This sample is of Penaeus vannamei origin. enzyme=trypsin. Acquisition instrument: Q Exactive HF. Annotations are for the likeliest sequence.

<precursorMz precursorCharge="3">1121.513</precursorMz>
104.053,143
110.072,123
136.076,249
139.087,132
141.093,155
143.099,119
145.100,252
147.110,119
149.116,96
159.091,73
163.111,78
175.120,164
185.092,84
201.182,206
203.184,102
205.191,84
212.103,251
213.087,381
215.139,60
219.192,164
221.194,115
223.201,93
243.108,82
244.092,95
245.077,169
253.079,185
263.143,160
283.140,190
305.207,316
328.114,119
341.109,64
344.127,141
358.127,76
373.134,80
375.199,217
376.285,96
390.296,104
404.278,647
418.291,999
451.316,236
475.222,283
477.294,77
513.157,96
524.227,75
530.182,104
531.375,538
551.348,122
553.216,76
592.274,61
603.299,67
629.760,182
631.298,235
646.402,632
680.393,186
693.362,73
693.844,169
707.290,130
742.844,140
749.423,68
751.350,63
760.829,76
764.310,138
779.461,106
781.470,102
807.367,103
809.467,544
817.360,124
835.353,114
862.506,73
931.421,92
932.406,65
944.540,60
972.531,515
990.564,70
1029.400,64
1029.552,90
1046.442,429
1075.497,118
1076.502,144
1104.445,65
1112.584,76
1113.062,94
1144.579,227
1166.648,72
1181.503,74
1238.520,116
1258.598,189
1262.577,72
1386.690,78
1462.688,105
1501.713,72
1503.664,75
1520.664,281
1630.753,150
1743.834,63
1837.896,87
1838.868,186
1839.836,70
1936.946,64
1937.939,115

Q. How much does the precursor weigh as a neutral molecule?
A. That works out to 3361.517 Da: (m/z − 1.00728) × 3.

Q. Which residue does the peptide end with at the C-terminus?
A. Residue: leucine or isoleucine (L/I).

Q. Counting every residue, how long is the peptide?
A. The peptide has 27 residues.

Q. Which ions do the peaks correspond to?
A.
ion	m/z
y2 +ML	263.143
y4 +PD	475.222
y10	1181.503
y11 +G	1238.520
y14 +PNA	1520.664
y14^2	760.829
y17^2 +EIV	931.421
b1 +[+304.2054]-I	418.291
b2 +I	531.375
b3 +D	646.402
b4 +Y	809.467
b5 +Y	972.531
b6 +G	1029.552
b7 +D	1144.579
b9 +NQ	1386.690
b10 +D	1501.713
b11 +E	1630.753
b12 +I	1743.834
a1	390.296
a4	781.470
a5	944.540
internal GPG	212.103
internal NAG	243.108
internal PNA	283.140
internal DPD	328.114
internal PDM	344.127
internal QDE	373.134
internal HWND	553.216
internal PGHWND	707.290
immonium M	104.053
immonium H	110.072
immonium Y	136.076
immonium W	159.091

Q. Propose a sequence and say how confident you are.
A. [+304.2054]-IIDYYGDNQDEIVPNAGPGHWNDPDML
Confidence: very high, 99%

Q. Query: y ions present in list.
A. y2, y4, y10, y11, y14 and y17.

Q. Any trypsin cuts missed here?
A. Zero.

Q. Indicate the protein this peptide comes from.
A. Alpha-galactosidase (C7M84_017177, A0A423SKV4), residues 232 to 258.

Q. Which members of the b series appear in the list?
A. b1, b2, b3, b4, b5, b6, b7, b9, b10, b11 and b12.